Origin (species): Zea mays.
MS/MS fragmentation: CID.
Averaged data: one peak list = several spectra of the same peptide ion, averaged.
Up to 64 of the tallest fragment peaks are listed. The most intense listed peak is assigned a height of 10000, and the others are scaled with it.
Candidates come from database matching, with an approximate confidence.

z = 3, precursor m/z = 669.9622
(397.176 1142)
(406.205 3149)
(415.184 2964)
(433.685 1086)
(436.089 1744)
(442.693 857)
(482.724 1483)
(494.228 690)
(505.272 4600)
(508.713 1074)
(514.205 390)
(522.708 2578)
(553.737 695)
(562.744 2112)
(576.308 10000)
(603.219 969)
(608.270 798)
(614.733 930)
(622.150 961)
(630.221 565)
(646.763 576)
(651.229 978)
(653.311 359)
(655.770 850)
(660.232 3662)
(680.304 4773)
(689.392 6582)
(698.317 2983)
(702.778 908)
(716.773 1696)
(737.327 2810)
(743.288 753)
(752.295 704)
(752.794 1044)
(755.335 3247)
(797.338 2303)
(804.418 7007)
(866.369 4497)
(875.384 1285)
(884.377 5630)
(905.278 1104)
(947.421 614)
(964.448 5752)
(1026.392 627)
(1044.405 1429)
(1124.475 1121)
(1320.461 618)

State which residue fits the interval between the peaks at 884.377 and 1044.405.
Delta = 160.028; match: cysteine (C) with carbamidomethylation (residue mass 160.031).

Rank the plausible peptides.
EERPWGEC(+57.02)C(+57.02)DLAVC(+57.02)VK
ID confidence: very high, 99%
Competing matches: none in contention

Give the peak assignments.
[(397.176, "b3-H2O"), (406.205, "y3"), (415.184, "b3"), (433.685, "b7-H2O 2+"), (436.089, "internal C(+57.02)C(+57.02)D"), (442.693, "b7 2+"), (482.724, "y8 2+"), (494.228, "b4-H2O"), (505.272, "y4"), (522.708, "b8 2+"), (553.737, "y9-H2O 2+"), (562.744, "y9 2+"), (576.308, "y5"), (630.221, "internal PWGEC(+57.02)"), (646.763, "y11-H2O 2+"), (651.229, "b10-H2O 2+"), (655.770, "y11 2+"), (660.232, "b10 2+"), (680.304, "b5-H2O"), (689.392, "y6"), (698.317, "b5"), (716.773, "b11 2+"), (737.327, "b6-H2O"), (743.288, "b12-H2O 2+"), (752.295, "b12 2+"), (752.794, "b12 2+ isotope"), (755.335, "b6"), (797.338, "y13 2+"), (804.418, "y7"), (866.369, "b7-H2O"), (875.384, "y14 2+"), (884.377, "b7"), (947.421, "y8-NH3"), (964.448, "y8"), (1026.392, "b8-H2O"), (1044.405, "b8"), (1124.475, "y9")]

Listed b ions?
b3, b5, b6, b7, b8, b10, b11 and b12.

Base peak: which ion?
Peak m/z 576.308 -> y5: the last 5 residues (AVCVK), charge 1+.